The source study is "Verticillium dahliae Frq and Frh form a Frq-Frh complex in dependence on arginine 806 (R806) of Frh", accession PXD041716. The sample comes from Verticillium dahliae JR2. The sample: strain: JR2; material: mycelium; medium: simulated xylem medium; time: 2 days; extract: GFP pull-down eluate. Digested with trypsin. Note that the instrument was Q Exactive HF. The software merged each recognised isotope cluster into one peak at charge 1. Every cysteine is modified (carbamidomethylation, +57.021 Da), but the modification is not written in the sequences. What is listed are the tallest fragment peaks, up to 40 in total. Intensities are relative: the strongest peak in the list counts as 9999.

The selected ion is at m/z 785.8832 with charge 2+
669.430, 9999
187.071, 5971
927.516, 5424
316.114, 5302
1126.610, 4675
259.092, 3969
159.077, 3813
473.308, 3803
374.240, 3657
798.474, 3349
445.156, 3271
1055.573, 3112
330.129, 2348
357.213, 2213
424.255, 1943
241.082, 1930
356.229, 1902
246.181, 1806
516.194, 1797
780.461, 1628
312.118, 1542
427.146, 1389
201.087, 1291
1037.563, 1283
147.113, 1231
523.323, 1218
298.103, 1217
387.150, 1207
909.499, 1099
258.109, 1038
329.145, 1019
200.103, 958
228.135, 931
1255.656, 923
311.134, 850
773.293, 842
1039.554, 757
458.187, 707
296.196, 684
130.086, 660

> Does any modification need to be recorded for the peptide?
Negative.

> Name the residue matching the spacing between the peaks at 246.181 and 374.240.
The peaks are 128.059 apart, matching glutamine (Q) with residue mass 128.059.

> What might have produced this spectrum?
DAEEAQEEPVVQVK [0.99]

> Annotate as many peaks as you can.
[(669.430, "y6"), (187.071, "b2"), (927.516, "y8"), (316.114, "b3"), (1126.610, "y10"), (259.092, "int(EE)"), (159.077, "a2"), (473.308, "y4"), (374.240, "y3"), (798.474, "y7"), (445.156, "b4"), (1055.573, "y9"), (330.129, "int(AEE)"), (357.213, "y3-NH3"), (424.255, "int(PVVQ)"), (241.082, "int(EE-H2O)"), (356.229, "y3-H2O"), (246.181, "y2"), (516.194, "b5"), (780.461, "y7-H2O"), (312.118, "int(AEE-H2O)"), (427.146, "b4-H2O"), (201.087, "int(AE)"), (1037.563, "y9-H2O"), (147.113, "y1"), (523.323, "int(PVVQV)"), (298.103, "b3-H2O"), (387.150, "int(QEE)"), (909.499, "y8-H2O"), (258.109, "int(QE)"), (329.145, "int(EAQ)"), (200.103, "int(AQ)"), (228.135, "int(VQ)"), (1255.656, "y11"), (311.134, "int(EAQ-H2O)"), (773.293, "b7"), (458.187, "int(EEAQ)"), (296.196, "int(PVV)"), (130.086, "y1-NH3")]

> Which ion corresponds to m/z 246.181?
Identity of m/z 246.181: y2 - the last 2 residues (VK), charge 1+.